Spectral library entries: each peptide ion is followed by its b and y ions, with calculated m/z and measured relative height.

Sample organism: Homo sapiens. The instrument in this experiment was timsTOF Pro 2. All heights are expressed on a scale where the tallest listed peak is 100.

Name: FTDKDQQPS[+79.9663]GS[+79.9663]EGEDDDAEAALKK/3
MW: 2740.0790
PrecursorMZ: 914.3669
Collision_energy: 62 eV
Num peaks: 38
249.123 44 b2
275.208 49 y2
388.292 80 y3
423.240 16 y8^2+
432.198 23 b7^2+
459.329 42 y4
492.245 58 b4
530.366 45 y5
538.267 33 y10^2+
564.224 40 b9^2+
592.735 18 b10^2+
602.788 7 y11^2+
607.272 59 b5
631.299 21 y12^2+
659.409 26 y6
676.234 25 b11^2+
695.820 35 y13^2+
730.446 29 y7
735.331 29 b6
769.266 31 b13^2+
845.473 88 y8
863.389 100 b7
939.856 44 y17^2+
948.814 47 b16^2+
960.442 27 b8
960.500 33 y9
1006.328 28 b17^2+
1075.527 25 y10
1141.886 18 b20^2+
1184.462 12 b10
1204.569 7 y11
1233.947 29 b22^2+
1246.989 31 y22^2+
1261.591 44 y12
1351.460 19 b11
1390.633 18 y13
1614.653 17 y15
1878.704 13 y17

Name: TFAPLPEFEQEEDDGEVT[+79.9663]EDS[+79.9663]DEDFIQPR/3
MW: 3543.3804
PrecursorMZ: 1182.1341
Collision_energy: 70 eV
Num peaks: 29
175.119 88 y1
249.123 56 b2
272.172 100 y2
320.160 48 b3
400.230 57 y3
417.213 81 b4
513.314 24 y4
530.297 64 b5
627.350 60 b6
660.383 69 y5
756.393 59 b7
775.410 66 y6
903.461 64 b8
904.452 10 y7
1006.364 47 y16^2+
1019.479 32 y8
1032.504 43 b9
1063.877 50 y17^2+
1128.399 68 y18^2+
1160.562 42 b10
1186.478 36 y9
1289.605 9 b11
1301.505 85 y10
1418.647 36 b12
1430.547 45 y11
1564.594 12 y25^2+
1710.630 29 y13
1834.765 8 b16
1933.834 25 b17

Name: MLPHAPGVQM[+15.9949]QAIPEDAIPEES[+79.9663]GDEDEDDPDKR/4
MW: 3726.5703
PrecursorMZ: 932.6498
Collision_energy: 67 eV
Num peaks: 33
245.132 51 b2
303.214 100 y2
373.177 48 y6^2+
466.245 43 b9^2+
479.243 36 b4
515.294 49 y4
539.762 18 b10^2+
550.281 30 b5
559.733 30 y9^2+
603.792 46 b11^2+
630.321 32 y5
639.310 62 b12^2+
647.333 36 b6
704.355 49 b7
745.348 11 y6
803.423 20 b8
874.390 27 y7
906.826 16 y15^2+
931.482 31 b9
989.417 27 y8
998.886 38 y17^2+
1056.400 34 y18^2+
1078.517 19 b10
1118.460 11 y9
1120.921 18 y19^2+
1169.448 29 y20^2+
1225.990 24 y21^2+
1233.487 21 y10
1277.613 34 b12
1290.508 10 y11
1390.697 10 b13
1586.549 27 y13
1812.644 5 y15

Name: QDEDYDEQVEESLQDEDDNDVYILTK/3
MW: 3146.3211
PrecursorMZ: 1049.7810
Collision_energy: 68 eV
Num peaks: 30
244.093 74 b2
248.160 52 y2
361.245 26 y3
373.135 97 b3
474.329 88 y4
488.162 78 b4
637.392 74 y5
651.226 50 b5
720.330 19 y12^2+
736.460 53 y6
766.253 46 b6
784.360 78 y13^2+
851.487 44 y7
895.295 83 b7
965.530 32 y8
1023.354 100 b8
1062.995 52 y18^2+
1080.557 42 y9
1122.422 44 b9
1127.024 8 y19^2+
1195.584 53 y10
1251.465 40 b10
1324.627 46 y11
1380.507 8 b11
1439.654 36 y12
1467.539 22 b12
1567.712 34 y13
1580.623 15 b13
1680.796 25 y14
1767.828 8 y15

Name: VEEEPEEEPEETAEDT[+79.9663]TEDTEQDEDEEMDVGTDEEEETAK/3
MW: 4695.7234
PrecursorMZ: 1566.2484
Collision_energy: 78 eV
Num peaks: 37
218.150 29 y2
229.118 11 b2
319.198 31 y3
358.161 21 b3
448.240 45 y4
487.203 55 b4
577.283 41 y5
584.256 37 b5
706.325 49 y6
713.299 56 b6
835.368 42 y7
842.341 36 b7
856.346 7 y15^2+
950.395 29 y8
971.384 100 b8
1051.443 17 y9
1068.437 16 b9
1108.464 10 y10
1164.445 3 y20^2+
1197.479 29 b10
1322.559 14 y12
1326.522 20 b11
1387.527 5 y24^2+
1427.570 14 b12
1478.034 19 y25^2+
1498.607 14 b13
1535.548 30 y26^2+
1600.069 27 y27^2+
1627.649 18 b14
1635.588 19 y28^2+
1686.112 13 y29^2+
1742.676 18 b15
1750.633 7 y30^2+
1815.154 14 y31^2+
1863.681 8 y32^2+
1928.202 17 y33^2+
1992.723 4 y34^2+

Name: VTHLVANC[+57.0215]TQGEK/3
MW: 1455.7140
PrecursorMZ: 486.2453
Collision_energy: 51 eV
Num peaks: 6
338.182 100 b3
451.266 32 b4
461.235 64 y4
550.335 48 b5
562.283 51 y5
722.314 44 y6

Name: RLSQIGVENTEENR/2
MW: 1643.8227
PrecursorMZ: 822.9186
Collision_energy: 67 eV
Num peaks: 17
289.162 71 y2
357.224 64 b3
418.204 42 y3
485.283 57 b4
648.295 44 y5
655.389 13 b6
754.457 100 b7
762.338 77 y6
883.500 36 b8
997.543 56 b9
1047.470 75 y9
1098.590 12 b10
1160.554 12 y10
1227.633 44 b11
1356.675 53 b12
1375.645 29 y12
1488.729 36 y13

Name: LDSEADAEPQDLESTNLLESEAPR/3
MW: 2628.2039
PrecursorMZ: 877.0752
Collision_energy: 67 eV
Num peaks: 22
229.118 41 b2
272.172 100 y2
343.209 45 y3
445.193 59 b4
472.251 33 y4
516.230 32 b5
559.283 58 y5
631.257 55 b6
688.326 55 y6
702.294 25 b7
787.389 21 y14^2+
801.410 89 y7
831.337 67 b8
899.945 63 y16^2+
914.494 7 y8
1028.537 44 y9
1056.448 20 b10
1129.585 55 y10
1171.475 60 b11
1216.617 25 y11
1458.743 43 y13
1573.770 7 y14

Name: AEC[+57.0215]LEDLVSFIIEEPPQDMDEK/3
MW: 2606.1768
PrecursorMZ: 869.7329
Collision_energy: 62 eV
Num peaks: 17
276.155 45 y2
361.118 100 b3
474.202 48 b4
480.211 79 y8^2+
522.223 24 y4
637.250 37 y5
718.271 69 b6
765.308 25 y6
831.355 71 b7
862.361 39 y7
959.414 95 y8
1017.456 62 b9
1088.456 34 y9
1164.524 10 b10
1217.499 18 y10
1277.608 33 b11
1330.583 13 y11

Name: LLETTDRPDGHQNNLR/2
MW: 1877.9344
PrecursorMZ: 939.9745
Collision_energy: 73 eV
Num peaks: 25
175.119 29 y1
227.175 31 b2
288.203 24 y2
356.218 27 b3
402.246 67 y3
457.266 43 b4
516.289 44 y4
558.313 27 b5
644.347 18 y5
673.340 14 b6
781.406 30 y6
829.441 32 b7
838.428 100 y7
926.494 39 b8
953.455 29 y8
1041.521 41 b9
1050.508 81 y9
1098.543 13 b10
1206.609 18 y10
1235.601 7 b11
1321.636 18 y11
1363.660 14 b12
1477.703 17 b13
1591.746 21 b14
1704.830 10 b15

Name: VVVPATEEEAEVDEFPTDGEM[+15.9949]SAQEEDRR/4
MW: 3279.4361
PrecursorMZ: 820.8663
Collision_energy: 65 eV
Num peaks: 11
199.144 76 b2
298.213 81 b3
331.220 93 y2
446.247 82 y3
452.218 26 y7^2+
569.251 100 y9^2+
662.283 82 y11^2+
696.393 47 b7
818.847 91 y14^2+
892.381 85 y15^2+
1443.596 48 y25^2+

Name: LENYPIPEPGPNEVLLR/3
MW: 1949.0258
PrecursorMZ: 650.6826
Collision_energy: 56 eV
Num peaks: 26
175.119 17 y1
243.134 37 b2
288.203 13 y2
357.177 57 b3
401.287 46 y3
420.751 22 y7^2+
449.261 16 y8^2+
497.788 55 y9^2+
500.355 51 y4
520.240 14 b4
562.309 11 y10^2+
610.835 13 y11^2+
617.293 12 b5
629.398 11 y5
667.377 6 y12^2+
730.377 9 b6
743.441 22 y6
827.430 11 b7
840.494 30 y7
897.515 46 y8
956.472 9 b8
994.568 100 y9
1123.611 16 y10
1220.663 29 y11
1333.747 6 y12
1430.800 8 y13

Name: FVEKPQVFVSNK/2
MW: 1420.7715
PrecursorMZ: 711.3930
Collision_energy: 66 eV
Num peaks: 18
247.144 23 b2
261.156 15 y2
348.188 23 y3
376.187 8 b3
447.256 20 y4
504.282 12 b4
594.325 38 y5
601.334 5 b5
693.393 16 y6
729.393 29 b6
821.452 26 y7
828.461 26 b7
918.504 100 y8
975.530 22 b8
1046.599 31 y9
1074.598 25 b9
1161.630 23 b10
1175.642 16 y10

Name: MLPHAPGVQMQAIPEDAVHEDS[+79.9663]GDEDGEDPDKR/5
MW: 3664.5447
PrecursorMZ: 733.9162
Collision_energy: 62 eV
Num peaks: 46
175.119 9 y1
240.125 8 b4^2+
245.132 13 b2
258.150 13 y4^2+
303.214 100 y2
315.664 12 y5^2+
324.170 10 b6^2+
342.185 15 b3
380.185 9 y6^2+
402.215 7 b8^2+
408.696 9 y7^2+
418.241 21 y3
466.209 11 y8^2+
466.245 12 b9^2+
479.243 24 b4
515.294 83 y4
530.731 11 y9^2+
550.281 18 b5
595.794 13 b11^2+
616.755 10 y11^2+
630.321 19 y5
631.313 10 b12^2+
647.333 5 b6
700.254 10 y12^2+
704.355 12 b7
759.363 5 y6
803.423 25 b8
816.385 30 y7
890.818 8 y15^2+
931.412 11 y8
931.482 28 b9
940.353 10 y16^2+
975.871 9 y17^2+
1060.454 9 y9
1062.522 15 b10
1146.432 7 y20^2+
1190.581 8 b11
1202.974 4 y21^2+
1232.503 4 y11
1238.493 5 y22^2+
1261.618 8 b12
1302.522 4 y23^2+
1374.702 7 b13
1399.501 2 y12
1514.528 7 y13
1643.570 1 y14